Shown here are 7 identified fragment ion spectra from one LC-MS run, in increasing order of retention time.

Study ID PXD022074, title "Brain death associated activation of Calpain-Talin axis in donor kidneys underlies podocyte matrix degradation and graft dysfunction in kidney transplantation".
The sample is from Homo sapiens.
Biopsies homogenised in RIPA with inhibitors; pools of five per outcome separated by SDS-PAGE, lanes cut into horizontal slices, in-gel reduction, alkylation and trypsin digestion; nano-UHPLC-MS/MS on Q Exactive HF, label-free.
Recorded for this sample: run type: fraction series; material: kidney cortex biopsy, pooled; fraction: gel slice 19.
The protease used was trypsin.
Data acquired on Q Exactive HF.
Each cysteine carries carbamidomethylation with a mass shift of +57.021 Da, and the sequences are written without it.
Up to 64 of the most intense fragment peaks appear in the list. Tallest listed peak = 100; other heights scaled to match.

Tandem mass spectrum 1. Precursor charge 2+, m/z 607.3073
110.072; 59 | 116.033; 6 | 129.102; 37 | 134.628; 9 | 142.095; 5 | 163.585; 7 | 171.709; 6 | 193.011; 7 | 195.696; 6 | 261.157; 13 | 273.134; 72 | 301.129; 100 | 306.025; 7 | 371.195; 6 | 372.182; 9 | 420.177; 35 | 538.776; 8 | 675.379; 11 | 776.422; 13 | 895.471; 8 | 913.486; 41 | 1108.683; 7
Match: HYHTSAKQNK
Conf.: 99%
Close rivals: nothing close
Mass error: +0.1 ppm
Bonds covered: 5 of 9
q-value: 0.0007
Residues whose order the peaks leave open: S5-Q8, N9-K10
Explained peaks:
* 110.072 = imm(H)
* 129.102 = y1-H2O
* 261.157 = y2
* 273.134 = a2
* 301.129 = b2
* 372.182 = y3-NH3
* 420.177 = b3-H2O
* 538.776 = y9++
* 675.379 = y6
* 776.422 = y7
* 895.471 = y8-H2O
* 913.486 = y8

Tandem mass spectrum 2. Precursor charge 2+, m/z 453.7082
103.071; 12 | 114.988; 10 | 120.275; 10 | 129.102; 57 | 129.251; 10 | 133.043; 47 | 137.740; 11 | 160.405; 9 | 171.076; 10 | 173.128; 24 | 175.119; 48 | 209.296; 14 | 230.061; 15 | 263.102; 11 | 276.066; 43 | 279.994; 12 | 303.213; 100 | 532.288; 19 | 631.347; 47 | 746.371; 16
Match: CDVNDKR
Conf.: 99%
Close rivals: nothing close
Mass error: -0.7 ppm
Bonds covered: 5 of 6
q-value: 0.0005
Residues whose order the peaks leave open: N4-D5
Explained peaks:
* 133.043 = a1
* 175.119 = y1
* 276.066 = b2
* 303.213 = y2
* 532.288 = y4
* 631.347 = y5
* 746.371 = y6

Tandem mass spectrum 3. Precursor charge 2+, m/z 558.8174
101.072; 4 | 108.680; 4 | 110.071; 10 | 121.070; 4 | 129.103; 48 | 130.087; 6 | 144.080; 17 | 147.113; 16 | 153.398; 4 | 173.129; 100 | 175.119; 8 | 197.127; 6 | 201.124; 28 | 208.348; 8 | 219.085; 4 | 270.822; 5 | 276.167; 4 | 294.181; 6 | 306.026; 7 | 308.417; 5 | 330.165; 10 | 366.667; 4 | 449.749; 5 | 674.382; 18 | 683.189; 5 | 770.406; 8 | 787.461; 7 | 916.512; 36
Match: TVEINGEKVK
Conf.: 90%
Close rivals: nothing close
Mass error: +1.4 ppm
Bonds covered: 4 of 9
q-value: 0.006
Residues whose order the peaks leave open: T1-V2, N5-V9
Explained peaks:
* 129.103 = y1-H2O
* 130.087 = y1-NH3
* 147.113 = y1
* 173.129 = a2
* 201.124 = b2
* 330.165 = b3
* 449.749 = y8-H2O++
* 674.382 = y6
* 787.461 = y7
* 916.512 = y8

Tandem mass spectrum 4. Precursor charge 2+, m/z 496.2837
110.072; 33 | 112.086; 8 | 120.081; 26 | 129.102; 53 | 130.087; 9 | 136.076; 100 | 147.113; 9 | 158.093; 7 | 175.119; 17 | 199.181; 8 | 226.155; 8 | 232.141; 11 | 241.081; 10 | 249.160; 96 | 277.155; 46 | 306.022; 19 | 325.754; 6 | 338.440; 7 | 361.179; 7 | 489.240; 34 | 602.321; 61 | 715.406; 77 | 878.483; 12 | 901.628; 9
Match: LYIIQEGR
Conf.: 99%
Close rivals: nothing close
Mass error: +3.0 ppm
Bonds covered: 7 of 7
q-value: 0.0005
Residues whose order the peaks leave open: none
Explained peaks:
* 112.086 = imm(R-NH3)
* 136.076 = imm(Y)
* 158.093 = y1-NH3
* 175.119 = y1
* 232.141 = y2
* 249.160 = a2
* 277.155 = b2
* 361.179 = y3
* 489.240 = y4
* 602.321 = y5
* 715.406 = y6
* 878.483 = y7

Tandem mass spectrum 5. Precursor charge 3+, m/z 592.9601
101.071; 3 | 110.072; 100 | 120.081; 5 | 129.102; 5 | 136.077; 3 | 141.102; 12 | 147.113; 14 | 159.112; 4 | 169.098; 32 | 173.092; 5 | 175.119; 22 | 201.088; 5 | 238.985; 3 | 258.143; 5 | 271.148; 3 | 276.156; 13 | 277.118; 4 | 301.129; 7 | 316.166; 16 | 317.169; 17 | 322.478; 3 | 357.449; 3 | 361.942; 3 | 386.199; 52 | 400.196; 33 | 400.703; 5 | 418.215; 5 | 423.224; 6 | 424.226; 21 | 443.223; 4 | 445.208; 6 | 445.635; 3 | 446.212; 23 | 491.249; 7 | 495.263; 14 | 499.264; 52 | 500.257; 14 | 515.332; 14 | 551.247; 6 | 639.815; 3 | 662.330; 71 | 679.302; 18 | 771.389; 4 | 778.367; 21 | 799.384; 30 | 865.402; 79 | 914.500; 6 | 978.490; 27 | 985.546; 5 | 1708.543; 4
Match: NRLDYHISVQNMMR
Conf.: 99%
Close rivals: nothing close
Mass error: +1.4 ppm
Bonds covered: 9 of 13
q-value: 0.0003
Residues whose order the peaks leave open: N1-R2, L3-D4, N11-M13
Explained peaks:
* 101.071 = imm(Q)
* 110.072 = imm(H)
* 136.077 = b2++
* 175.119 = y1
* 271.148 = b2
* 301.129 = YH internal
* 400.196 = b6++
* 491.249 = b8-H2O++
* 499.264 = b4
* 500.257 = b8++
* 551.247 = y4
* 639.815 = y10++
* 662.330 = b5
* 679.302 = y5
* 771.389 = a6
* 778.367 = y6
* 799.384 = b6
* 865.402 = y7
* 978.490 = y8

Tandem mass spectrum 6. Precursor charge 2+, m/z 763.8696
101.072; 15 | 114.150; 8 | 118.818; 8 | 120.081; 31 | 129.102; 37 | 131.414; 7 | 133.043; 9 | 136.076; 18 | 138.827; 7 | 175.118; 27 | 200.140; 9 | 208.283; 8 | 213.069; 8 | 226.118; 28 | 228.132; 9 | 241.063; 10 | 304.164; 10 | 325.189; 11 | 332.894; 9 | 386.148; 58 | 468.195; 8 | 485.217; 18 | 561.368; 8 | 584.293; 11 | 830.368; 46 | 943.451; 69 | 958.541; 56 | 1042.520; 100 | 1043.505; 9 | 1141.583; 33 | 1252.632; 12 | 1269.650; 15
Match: CPQVVISFYEER
Conf.: 99%
Close rivals: nothing close
Mass error: +0.7 ppm
Bonds covered: 7 of 11
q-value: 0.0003
Residues whose order the peaks leave open: C1-P2, S7-E10
Explained peaks:
* 101.072 = imm(Q)
* 120.081 = imm(F)
* 133.043 = a1
* 136.076 = imm(Y)
* 175.118 = y1
* 226.118 = PQ internal
* 304.164 = y2
* 325.189 = PQV internal
* 386.148 = b3
* 468.195 = b4-NH3
* 485.217 = b4
* 584.293 = b5
* 830.368 = y6
* 943.451 = y7
* 1042.520 = y8
* 1141.583 = y9
* 1252.632 = y10-NH3
* 1269.650 = y10

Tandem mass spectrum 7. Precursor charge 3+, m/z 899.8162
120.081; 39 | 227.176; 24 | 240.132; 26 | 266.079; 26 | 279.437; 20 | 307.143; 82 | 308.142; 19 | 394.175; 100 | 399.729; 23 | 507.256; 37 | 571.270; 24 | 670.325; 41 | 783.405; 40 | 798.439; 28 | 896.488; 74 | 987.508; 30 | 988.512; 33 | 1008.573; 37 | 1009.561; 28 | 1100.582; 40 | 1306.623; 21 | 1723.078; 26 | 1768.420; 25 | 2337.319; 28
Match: LPTLKDGDFILTESSAILIYLSCK
Conf.: 90%
Close rivals: nothing close
Mass error: -2.9 ppm
Bonds covered: 9 of 23
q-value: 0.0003
Residues whose order the peaks leave open: L1-F9, L11-A16, C23-K24
Explained peaks:
* 120.081 = imm(F)
* 227.176 = IL internal
* 307.143 = y2
* 394.175 = y3
* 507.256 = y4
* 670.325 = y5
* 783.405 = y6
* 896.488 = y7
* 987.508 = b9
* 988.512 = b9 isotope
* 1009.561 = y8
* 1100.582 = b10